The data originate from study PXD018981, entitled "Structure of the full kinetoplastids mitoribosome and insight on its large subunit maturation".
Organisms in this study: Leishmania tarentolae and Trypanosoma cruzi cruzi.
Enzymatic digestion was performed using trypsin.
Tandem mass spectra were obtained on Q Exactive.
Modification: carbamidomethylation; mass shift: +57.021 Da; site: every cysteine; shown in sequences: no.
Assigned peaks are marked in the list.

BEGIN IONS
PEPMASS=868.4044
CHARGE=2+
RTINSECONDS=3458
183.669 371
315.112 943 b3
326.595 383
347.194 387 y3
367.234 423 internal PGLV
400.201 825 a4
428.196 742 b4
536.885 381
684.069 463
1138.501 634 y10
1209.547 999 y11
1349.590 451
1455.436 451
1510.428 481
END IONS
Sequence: CPGLVATNMSKDDAEK
Assignment confidence: 90%
Modifications: only the fixed ones | Calculated monoisotopic mass: 1734.7917 Da | Precursor mass error: +1.5 ppm | Intensity explained: 62% | Bonds covered: 5 of 15 | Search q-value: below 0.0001 | From protein: Ribosomal protein l7/l12-like protein (LtaPh_1401400, A0A640KCL6) | Protein positions: 150-165 | Species: Leishmania tarentolae | Observed mass: 1734.794 Da | Stretches of unproven order: C1-G3, T7-D13, A14-K16